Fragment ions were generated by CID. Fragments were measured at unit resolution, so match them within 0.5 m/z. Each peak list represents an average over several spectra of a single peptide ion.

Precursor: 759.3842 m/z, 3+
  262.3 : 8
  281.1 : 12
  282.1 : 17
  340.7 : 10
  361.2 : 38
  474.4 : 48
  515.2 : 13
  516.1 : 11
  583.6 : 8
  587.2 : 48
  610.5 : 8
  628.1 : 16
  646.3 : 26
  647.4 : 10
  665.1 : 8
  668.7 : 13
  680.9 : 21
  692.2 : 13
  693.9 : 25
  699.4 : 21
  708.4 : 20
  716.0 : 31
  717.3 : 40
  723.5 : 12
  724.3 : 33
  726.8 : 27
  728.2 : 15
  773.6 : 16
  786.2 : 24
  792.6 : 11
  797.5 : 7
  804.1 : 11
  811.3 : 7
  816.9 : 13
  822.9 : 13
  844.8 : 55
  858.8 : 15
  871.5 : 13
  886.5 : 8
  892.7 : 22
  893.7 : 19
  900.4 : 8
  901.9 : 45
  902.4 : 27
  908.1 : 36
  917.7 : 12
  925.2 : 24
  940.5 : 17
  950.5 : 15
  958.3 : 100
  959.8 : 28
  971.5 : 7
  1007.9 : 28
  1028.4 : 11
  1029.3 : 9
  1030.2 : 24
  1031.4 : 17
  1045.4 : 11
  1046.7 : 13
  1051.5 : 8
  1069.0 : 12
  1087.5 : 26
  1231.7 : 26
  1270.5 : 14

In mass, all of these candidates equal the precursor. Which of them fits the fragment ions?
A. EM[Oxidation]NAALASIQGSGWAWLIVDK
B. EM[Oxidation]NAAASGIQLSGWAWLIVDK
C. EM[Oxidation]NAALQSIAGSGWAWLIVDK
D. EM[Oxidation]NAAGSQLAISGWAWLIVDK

A

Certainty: 99%
Peak annotations: 262.3 is y2+; 361.2 is y3+; 474.4 is y4+; 587.2 is y5+; 773.6 is y6+; 1087.5 is y9+; 1231.7 is y11+; 908.1 is y17++; 646.3 is b6+; 717.3 is b7+; 1045.4 is b10+; 901.9 is b17++; 958.3 is b18++; 1007.9 is b19++; 515.2 is b5-H2O+; 699.4 is b7-H2O+; 900.4 is b9-NH3+; 647.4 is b6+ M+1